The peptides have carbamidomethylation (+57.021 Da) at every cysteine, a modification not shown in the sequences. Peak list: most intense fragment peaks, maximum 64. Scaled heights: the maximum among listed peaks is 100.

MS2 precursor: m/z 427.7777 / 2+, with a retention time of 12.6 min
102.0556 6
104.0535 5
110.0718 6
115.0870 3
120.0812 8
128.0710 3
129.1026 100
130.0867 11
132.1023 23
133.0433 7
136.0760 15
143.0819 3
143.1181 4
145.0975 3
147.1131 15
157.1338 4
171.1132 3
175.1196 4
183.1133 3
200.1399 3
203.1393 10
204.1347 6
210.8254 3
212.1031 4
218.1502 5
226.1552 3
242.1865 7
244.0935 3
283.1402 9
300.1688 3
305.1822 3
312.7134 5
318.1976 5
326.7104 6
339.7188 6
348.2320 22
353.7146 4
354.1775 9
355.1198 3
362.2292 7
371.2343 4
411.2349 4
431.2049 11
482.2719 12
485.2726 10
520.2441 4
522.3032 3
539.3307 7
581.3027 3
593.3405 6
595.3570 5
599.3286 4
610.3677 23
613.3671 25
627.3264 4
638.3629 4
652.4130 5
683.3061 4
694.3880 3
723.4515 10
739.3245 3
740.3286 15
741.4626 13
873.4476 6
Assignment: LKKPNAAI, probability 0.95
Modifications: none
Elemental formula: C39H71N11O10
Backbone bonds with an ion: 5 of 7
Protein match: Hsc70-interacting protein-like isoform X1 (LOC116288312, A0A6P8H644)
Specificity: one end was not made by the enzyme
Order not fixed by the main ion series: P4-A6
Fragment ions: 132.1023: y1, 203.1393: y2, 485.2726: y5, 613.3671: y6, 741.4626: y7, 371.2343: y7++, 242.1865: b2, 652.4130: b6, 326.7104: b6++, 723.4515: b7, 362.2292: b7++, 318.1976: b6-NH3++, 353.7146: b7-NH3++, 283.1402: internal-PNA, 354.1775: internal-PNAA, 411.2349: internal-KPNA

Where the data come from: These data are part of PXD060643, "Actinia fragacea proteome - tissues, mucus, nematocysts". This one is from Actinia fragacea. Conditions of this sample: extract: SDT buffer protein extract, trypsin digest. Proteins were digested with trypsin. MS instrument: Q Exactive HF | fragmentation: HCD.